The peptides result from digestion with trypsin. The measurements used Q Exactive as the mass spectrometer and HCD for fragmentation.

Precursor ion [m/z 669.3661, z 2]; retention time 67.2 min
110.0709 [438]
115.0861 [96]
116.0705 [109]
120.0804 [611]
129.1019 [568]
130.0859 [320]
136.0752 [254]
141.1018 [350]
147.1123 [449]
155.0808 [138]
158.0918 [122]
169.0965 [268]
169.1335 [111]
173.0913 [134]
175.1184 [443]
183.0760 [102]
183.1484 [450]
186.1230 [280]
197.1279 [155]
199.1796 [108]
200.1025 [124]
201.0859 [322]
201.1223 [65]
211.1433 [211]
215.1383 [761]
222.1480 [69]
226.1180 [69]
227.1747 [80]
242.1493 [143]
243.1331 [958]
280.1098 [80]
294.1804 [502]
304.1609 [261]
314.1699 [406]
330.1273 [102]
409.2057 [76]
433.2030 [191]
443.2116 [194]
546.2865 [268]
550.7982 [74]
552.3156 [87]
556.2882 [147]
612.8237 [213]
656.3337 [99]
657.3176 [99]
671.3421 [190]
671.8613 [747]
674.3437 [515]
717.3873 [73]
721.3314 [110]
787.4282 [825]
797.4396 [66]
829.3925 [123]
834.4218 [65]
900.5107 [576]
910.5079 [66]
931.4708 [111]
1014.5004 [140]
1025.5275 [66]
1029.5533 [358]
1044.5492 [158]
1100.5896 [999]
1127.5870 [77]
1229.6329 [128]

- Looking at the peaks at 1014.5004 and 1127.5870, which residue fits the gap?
  Observed 113.0866, residue mass 113.0841, matched to leucine or isoleucine (L/I).

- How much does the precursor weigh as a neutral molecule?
  It comes to 1336.718 Da, via (m/z − 1.00728) × 2.

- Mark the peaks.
  Imm-F 120.0804 | y1-18 129.1019 | y1-17 130.0859 | y1 147.1123 | a2 183.1484 | b2 211.1433 | y2 294.1804 | y3 409.2057 | internal PIK(cam)C(cam) 556.2882 | y9(2+) 612.8237 | y6 829.3925 | y7 1014.5004 | b8 1044.5492 | y8 1127.5870

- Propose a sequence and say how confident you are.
  LPIK(cam)C(cam)FLDFK
Confidence: fairly high, 90%
Other candidates: nothing close

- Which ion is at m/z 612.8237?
  Assignment for m/z 612.8237: y9(2+), i.e. the last 9 residues (PIKCFLDFK), charge 2+.

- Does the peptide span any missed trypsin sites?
  None were missed.

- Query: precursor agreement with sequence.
  The theoretical value, m/z 669.3679, yields a relative error of -2.8 ppm.